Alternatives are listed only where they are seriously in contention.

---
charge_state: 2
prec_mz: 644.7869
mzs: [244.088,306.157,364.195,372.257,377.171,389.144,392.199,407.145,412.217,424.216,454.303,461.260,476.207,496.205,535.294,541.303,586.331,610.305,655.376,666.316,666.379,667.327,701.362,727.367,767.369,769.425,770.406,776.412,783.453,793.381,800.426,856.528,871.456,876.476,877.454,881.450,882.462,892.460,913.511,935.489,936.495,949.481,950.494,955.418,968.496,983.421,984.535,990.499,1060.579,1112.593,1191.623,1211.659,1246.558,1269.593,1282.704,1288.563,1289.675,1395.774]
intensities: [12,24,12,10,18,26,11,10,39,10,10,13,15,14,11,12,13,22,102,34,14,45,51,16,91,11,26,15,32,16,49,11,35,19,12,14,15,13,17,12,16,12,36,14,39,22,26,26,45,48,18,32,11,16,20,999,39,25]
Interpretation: unknown

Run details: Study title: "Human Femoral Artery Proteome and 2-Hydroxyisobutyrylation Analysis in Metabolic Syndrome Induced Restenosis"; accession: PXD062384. The biological source of the sample is Homo sapiens. Peptides were generated by digestion with trypsin. The instrument in this experiment was timsTOF Pro. The software merged each recognised isotope cluster into one peak at charge 1.